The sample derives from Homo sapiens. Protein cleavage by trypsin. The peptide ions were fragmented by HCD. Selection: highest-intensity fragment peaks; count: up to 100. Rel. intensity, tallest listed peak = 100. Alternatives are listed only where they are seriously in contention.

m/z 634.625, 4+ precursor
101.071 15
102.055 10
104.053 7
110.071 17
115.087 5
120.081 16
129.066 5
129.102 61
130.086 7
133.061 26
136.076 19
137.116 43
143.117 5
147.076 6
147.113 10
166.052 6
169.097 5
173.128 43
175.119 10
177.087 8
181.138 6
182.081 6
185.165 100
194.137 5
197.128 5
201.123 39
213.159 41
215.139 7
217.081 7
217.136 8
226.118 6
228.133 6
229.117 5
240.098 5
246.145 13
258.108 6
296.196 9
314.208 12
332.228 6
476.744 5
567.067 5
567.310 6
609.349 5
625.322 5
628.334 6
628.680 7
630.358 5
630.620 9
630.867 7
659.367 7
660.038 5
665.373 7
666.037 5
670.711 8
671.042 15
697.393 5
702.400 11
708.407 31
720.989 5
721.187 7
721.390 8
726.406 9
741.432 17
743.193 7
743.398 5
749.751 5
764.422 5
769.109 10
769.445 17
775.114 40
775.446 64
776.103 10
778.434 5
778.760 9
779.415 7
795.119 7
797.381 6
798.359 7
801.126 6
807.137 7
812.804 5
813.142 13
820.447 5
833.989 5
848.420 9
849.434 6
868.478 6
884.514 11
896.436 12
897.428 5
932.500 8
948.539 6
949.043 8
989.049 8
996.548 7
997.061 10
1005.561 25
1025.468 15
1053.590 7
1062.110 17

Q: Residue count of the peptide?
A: Length: 21 residues.

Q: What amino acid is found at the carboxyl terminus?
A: Lysine [K].

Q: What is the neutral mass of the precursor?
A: Subtract 1.00728 from the m/z and multiply the result by 4: 2534.471 Da.

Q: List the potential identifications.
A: VLTVINQTQKENLRKFYKGKK (0.99)

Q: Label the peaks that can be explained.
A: imm. Q 101.071, imm. E 102.055, imm. F 120.081, y1-H2O+ 129.102, y1-NH3+ 130.086, imm. Y 136.076, y1+ 147.113, a2+ 185.165, b2+ 213.159, b3-H2O+ 296.196, b3+ 314.208, y3+ 332.228, p-NH3++++ 630.358, y16+++ 670.711, y16+++ 13C 671.042, y11-NH3++ 697.393, y17+++ 708.407, y19+++ 775.114, y19+++ 13C 775.446, y20+++ 812.804, y20+++ 13C 813.142, y13++ 833.989, y14++ 884.514, y15++ 948.539, y15++ 13C 949.043, y16-H2O++ 996.548, y16-NH3++ 997.061, y16++ 1005.561, y17-NH3++ 1053.590, y17++ 1062.110

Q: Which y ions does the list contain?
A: y1, y3, y13, y14, y15, y16, y17, y19 and y20.

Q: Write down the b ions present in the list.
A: b2 and b3.